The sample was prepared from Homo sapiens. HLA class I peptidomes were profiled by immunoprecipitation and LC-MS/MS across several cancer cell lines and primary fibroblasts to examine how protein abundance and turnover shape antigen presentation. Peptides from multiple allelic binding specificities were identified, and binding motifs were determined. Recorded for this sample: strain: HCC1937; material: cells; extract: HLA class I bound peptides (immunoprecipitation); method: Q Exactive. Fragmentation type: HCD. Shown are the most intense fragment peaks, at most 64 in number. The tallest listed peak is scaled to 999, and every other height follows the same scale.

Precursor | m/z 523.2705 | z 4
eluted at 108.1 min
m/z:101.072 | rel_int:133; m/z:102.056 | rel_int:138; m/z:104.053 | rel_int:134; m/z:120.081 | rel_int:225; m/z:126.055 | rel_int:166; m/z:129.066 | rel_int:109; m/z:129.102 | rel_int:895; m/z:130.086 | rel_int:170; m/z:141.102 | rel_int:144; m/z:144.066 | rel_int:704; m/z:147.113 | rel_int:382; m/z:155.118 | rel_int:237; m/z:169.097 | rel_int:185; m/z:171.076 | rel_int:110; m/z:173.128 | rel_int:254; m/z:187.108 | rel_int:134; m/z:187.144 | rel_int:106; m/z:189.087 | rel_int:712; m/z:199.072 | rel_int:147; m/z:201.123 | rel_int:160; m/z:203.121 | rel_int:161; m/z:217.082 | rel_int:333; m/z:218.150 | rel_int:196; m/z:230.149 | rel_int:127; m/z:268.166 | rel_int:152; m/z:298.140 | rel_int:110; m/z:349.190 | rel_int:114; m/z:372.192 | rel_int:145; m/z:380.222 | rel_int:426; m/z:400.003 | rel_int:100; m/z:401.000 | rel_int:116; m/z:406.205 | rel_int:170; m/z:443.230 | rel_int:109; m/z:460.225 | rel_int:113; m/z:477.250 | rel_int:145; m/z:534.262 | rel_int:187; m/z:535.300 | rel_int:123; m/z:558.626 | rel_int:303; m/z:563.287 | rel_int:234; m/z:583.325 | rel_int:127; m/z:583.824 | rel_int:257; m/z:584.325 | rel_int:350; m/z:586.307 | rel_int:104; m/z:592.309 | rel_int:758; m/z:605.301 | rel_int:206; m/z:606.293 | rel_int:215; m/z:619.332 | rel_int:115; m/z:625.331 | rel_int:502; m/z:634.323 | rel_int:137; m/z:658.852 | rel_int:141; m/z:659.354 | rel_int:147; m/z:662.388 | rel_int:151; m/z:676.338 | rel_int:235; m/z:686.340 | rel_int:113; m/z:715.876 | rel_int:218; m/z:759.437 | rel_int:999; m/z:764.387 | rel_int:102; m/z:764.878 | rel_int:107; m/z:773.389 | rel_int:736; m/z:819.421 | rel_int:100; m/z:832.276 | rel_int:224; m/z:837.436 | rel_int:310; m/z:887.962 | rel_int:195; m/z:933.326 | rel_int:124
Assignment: DTVTKDNGIRPSSLEQMAK
How sure: very strong
Formula: C86H148N26O32S; Calculated monoisotopic mass: 2089.0474 Da; Precursor mass error: +2.6 ppm; Bonds covered: 12 of 18; Source protein: Trifunctional enzyme subunit beta, mitochondrial (HADHB, P55084); Species: Homo sapiens; Order not shown by the fragments: D1-T2, G8-S13
Explained peaks: y1 at 147.113 | y2 at 218.150 | y3 at 349.190 | y4 at 477.250 | y5 at 606.293 | y12++ at 658.852 | y13++ at 715.876 | y14++ at 773.389 | y15++ at 837.436 | y15+++ at 558.626 | y16++ at 887.962 | y16+++ at 592.309 | y17+++ at 625.331 | b2 at 217.082 | b13++ at 686.340 | y1-H2O at 129.102 | y1-NH3 at 130.086 | y2-NH3 at 201.123 | y4-NH3 at 460.225 | y14-H2O++ at 764.387 | y14-NH3++ at 764.878 | b2-H2O at 199.072 | b3-H2O at 298.140 | b12-NH3++ at 634.323 | a2 at 189.087 | int TK at 230.149 | Imm-Q at 101.072 | Imm-E at 102.056 | Imm-M at 104.053 | y12++ isotope at 659.354